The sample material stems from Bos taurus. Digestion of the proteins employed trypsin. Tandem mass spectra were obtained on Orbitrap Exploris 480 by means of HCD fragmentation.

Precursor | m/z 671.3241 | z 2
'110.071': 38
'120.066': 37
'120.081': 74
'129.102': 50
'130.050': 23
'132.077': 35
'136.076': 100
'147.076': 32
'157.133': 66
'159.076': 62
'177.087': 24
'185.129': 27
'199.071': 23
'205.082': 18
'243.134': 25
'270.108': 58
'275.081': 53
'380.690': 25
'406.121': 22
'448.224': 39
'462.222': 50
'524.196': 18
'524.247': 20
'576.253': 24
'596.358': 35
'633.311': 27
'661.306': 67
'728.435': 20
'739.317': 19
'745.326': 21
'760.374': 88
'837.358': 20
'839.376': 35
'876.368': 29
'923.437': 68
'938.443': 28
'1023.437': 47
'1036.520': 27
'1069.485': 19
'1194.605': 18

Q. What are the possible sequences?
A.
1. ALSDHHVYLEGT	near certain

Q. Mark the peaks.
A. y1 = 120.066, y2 = 177.087, b2 = 185.129, b5 = 524.247, b6 = 661.306, b7 = 760.374, b7²⁺ = 380.690, b8 = 923.437, b8²⁺ = 462.222, b9 = 1036.520, y2-H2O = 159.076, a2 = 157.133, a6 = 633.311, internal-LE = 243.134, H immonium = 110.071, Y immonium = 136.076